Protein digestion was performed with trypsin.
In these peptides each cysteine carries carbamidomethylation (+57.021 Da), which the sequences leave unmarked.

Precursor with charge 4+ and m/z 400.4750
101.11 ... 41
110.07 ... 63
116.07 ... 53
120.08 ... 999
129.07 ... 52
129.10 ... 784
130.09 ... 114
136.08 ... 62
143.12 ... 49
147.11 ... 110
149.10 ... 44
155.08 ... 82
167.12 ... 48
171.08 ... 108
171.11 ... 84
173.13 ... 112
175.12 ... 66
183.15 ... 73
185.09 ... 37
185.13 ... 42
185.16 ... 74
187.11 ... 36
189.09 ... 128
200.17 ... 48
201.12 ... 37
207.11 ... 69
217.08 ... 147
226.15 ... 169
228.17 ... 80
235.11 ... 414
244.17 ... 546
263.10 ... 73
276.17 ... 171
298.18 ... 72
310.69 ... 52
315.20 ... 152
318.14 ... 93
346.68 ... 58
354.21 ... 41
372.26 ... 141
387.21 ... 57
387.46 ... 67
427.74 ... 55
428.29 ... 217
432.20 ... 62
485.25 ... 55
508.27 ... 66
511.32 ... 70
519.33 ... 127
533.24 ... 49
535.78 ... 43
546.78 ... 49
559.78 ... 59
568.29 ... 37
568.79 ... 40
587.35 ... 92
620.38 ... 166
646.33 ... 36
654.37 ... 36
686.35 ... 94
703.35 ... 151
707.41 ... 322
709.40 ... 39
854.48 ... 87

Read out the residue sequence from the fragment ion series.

The 4+ precursor at m/z 400.4750 corresponds to a neutral mass of 1597.871 Da.

Here is the y series, read from the C-terminus and starting from water plus a proton (19.018):
y1 147.11: +128.09 = K
y2 244.17: +97.06 = P
y3 372.26: +128.09 = K
y4 519.33: +147.07 = F
y5 620.38: +101.05 = T
y6 707.41: +87.03 = S
y7 854.48: +147.07 = F
The last y ion falls 744.40 short of MH+, which corresponds to an unassigned stretch

With a proton (1.007) as the starting point, the b ladder from the N-terminus reads:
b2 228.17: +227.16 = tentatively K + V, order unknown
b3 315.20: +87.03 = S
b4 428.29: +113.09 = L/I

Given the precursor mass, the b ion at 428.29 and the y ion at 854.48 break bonds that are 317.12 apart: tentatively M + W, order unknown

These singly charged ions give only part of the sequence: [227.16 Da]SL[317.12 Da]FSTFKPK. Leu and Ile weigh the same, so both are written L.

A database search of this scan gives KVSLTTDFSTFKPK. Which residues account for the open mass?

- KV: calculated 227.163, observed 227.16
- TTD: calculated 317.122, observed 317.12
Its calculated mass is 1597.872 Da, and the precursor gives 1597.871.

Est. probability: 0.99
Peaks accounted for:
101.11: a1
120.08: F immonium
129.10: y1-18
130.09: y1-17
147.11: y1
149.10: b3-18^2
171.08: internal ST-18
173.13: internal SL-28
187.11: internal VS
189.09: internal ST
200.17: a2
201.12: internal SL
207.11: internal FS-28
217.08: internal TD
226.15: y2-18
228.17: b2
235.11: internal FS
244.17: y2
263.10: internal DF
276.17: internal FK
298.18: b3-17
310.69: y5^2
315.20: b3
354.21: y6^2
372.26: y3
427.74: y7^2
428.29: b4
485.25: y8^2
511.32: b5-18
519.33: y4
535.78: y9^2
620.38: y5
686.35: y12^2
707.41: y6
854.48: y7